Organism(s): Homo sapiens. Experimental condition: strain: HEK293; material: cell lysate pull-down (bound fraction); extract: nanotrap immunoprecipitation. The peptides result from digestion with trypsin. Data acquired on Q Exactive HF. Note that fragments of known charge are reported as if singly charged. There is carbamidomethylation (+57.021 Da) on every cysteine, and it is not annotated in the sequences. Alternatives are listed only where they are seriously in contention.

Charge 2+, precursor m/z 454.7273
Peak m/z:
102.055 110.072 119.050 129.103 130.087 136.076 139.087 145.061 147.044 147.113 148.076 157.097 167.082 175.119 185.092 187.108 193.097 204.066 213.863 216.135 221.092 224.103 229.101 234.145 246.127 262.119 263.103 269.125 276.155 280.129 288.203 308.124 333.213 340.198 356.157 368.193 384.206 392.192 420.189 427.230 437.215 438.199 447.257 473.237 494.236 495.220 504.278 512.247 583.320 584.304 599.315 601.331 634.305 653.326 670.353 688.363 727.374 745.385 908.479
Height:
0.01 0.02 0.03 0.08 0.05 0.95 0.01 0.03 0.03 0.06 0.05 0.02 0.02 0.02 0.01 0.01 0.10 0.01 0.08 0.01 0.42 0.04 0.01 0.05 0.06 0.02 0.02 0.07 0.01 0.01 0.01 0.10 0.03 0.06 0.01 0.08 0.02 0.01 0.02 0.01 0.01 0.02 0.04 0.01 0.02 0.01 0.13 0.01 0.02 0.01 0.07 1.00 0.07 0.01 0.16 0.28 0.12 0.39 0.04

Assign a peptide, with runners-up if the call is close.
YGSPGNVSK (secure)

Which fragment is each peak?
m/z 147.11: y1 +K
m/z 234.15: y2 +S
m/z 333.21: y3 +V
m/z 447.26: y4 +N
m/z 504.28: y5 +G
m/z 601.33: y6 +P
m/z 688.36: y7 +S
m/z 745.39: y8 +G
m/z 221.09: b2 +YG
m/z 308.12: b3 +S
m/z 129.10: y1-H2O
m/z 130.09: y1-NH3
m/z 216.14: y2-H2O
m/z 583.32: y6-H2O
m/z 584.30: y6-NH3
m/z 670.35: y7-H2O
m/z 727.37: y8-H2O
m/z 193.10: a2
m/z 280.13: a3
m/z 145.06: internal-GS
m/z 157.10: internal-SP-CO
m/z 167.08: internal-SP-H2O
m/z 185.09: internal-SP
m/z 187.11: internal-VS
m/z 269.13: internal-PGN
m/z 356.16: internal-SPGN
m/z 368.19: internal-PGNV
m/z 136.08: immonium Y

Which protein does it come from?
Importin-7 (IPO7, O95373), residues 275 to 283.

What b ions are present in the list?
b2 and b3.

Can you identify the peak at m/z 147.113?
The ion at m/z 147.113 is y1, corresponding to the last residue (K), charge 1+.